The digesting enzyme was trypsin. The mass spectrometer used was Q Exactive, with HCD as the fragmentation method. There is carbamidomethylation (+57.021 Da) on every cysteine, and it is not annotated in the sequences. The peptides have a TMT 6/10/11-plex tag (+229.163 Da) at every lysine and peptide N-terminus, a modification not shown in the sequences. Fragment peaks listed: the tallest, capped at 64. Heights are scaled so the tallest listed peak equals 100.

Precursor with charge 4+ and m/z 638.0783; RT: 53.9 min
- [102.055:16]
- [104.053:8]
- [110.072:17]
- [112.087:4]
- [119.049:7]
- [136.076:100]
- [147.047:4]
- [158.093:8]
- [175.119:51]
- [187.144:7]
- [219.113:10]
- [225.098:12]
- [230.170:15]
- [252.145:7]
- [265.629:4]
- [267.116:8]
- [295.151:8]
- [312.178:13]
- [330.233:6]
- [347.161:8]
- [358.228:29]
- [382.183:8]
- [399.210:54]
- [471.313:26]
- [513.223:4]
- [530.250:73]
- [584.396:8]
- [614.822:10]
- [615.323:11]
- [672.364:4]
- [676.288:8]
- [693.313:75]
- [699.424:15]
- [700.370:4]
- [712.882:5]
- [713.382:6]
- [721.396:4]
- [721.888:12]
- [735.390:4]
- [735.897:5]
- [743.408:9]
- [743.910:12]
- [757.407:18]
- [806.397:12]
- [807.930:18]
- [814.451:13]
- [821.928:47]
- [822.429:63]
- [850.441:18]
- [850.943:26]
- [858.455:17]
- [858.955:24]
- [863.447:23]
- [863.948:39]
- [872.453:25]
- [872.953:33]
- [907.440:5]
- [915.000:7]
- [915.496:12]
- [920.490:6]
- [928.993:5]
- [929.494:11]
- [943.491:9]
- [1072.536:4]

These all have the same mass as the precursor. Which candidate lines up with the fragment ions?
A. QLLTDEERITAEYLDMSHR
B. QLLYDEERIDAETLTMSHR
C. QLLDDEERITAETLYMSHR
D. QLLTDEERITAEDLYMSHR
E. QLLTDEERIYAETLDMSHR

Candidate C. Ion types: b and y; matched: 8 for A, 8 for B, 22 for C, 13 for D and 8 for E.

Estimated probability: 0.99
Fragment assignments:
  102.055 immonium E
  104.053 immonium M
  110.072 immonium H
  112.087 immonium R-NH3
  136.076 immonium Y
  158.093 y1-NH3
  175.119 y1
  225.098 int SH
  230.170 intact tag
  265.629 y4^2
  295.151 y2-NH3
  312.178 y2
  330.233 a1
  347.161 y5^2
  358.228 b1
  382.183 y3-NH3
  399.210 y3
  471.313 b2
  513.223 y4-NH3
  530.250 y4
  584.396 b3
  614.822 b8^2
  615.323 b8^2 iso1
  676.288 y5-NH3
  693.313 y5
  699.424 b4
  712.882 b10-H2O^2
  713.382 b10-H2O^2 iso1
  721.888 b10^2
  757.407 b11^2
  806.397 y6
  814.451 b5
  821.928 b12^2
  822.429 b12^2 iso1
  863.447 b13-H2O^2
  863.948 b13-H2O^2 iso1
  872.453 b13^2
  872.953 b13^2 iso1
  907.440 y7
  915.496 a6
  928.993 b14^2
  943.491 b6
  1072.536 b7